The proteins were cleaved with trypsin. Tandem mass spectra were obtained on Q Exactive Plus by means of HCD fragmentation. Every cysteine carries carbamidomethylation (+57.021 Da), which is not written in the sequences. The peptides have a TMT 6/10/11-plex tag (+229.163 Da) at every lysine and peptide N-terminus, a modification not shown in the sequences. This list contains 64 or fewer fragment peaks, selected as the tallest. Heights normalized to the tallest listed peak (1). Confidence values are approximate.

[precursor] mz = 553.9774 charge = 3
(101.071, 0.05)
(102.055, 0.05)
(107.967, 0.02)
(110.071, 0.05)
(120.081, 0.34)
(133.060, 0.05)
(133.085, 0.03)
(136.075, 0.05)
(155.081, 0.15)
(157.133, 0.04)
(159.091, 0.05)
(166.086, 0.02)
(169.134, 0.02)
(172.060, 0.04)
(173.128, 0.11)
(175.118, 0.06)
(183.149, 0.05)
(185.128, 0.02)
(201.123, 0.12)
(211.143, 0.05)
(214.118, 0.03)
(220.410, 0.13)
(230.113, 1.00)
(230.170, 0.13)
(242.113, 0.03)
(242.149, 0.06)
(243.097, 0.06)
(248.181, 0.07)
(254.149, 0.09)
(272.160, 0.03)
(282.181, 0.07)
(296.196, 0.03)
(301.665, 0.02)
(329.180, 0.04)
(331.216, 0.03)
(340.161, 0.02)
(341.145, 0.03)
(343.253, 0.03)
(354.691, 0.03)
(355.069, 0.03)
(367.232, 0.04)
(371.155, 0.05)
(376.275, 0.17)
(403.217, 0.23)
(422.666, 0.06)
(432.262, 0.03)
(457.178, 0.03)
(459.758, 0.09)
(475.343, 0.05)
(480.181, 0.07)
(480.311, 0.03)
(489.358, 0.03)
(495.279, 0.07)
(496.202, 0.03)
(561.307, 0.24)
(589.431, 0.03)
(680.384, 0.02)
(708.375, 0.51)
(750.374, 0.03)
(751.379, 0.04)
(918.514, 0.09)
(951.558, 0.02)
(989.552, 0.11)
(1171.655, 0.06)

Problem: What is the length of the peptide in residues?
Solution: Residues: 14.

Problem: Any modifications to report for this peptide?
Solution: No modifications to list.

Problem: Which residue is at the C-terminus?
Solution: G (glycine).

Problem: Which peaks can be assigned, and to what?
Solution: 133.060: y2+; 230.113: y3+; 331.216: b1+; 432.262: b2+; 561.307: b3+; 708.375: b4+; 918.514: b6+; 989.552: b7+; 340.161: y4-H2O+; 341.145: y4-NH3+; 1171.655: b9-H2O+; 680.384: a4+; 155.081: internal PG; 157.133: internal LA-CO; 173.128: internal IS-CO; 183.149: internal PL-CO; 185.128: internal LA; 201.123: internal IS; 211.143: internal PL; 242.149: internal LQ; 254.149: internal AIS-H2O; 272.160: internal AIS; 282.181: internal PLA; 329.180: internal SLQ; 101.071: immonium Q; 102.055: immonium E; 120.081: immonium F; 230.170: intact tag

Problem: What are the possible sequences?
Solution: TTEFPLAISLQPGG
How sure: 99%

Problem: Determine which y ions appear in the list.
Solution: y2 and y3.

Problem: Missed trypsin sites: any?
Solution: The peptide contains none.

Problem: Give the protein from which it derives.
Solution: Penicillin acylase family protein (E8L03_04975, A0ABX6NDS6), residues 750 to 763.

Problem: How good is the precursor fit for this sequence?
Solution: Compared with the calculated m/z (553.9767), the error amounts to +1.3 ppm.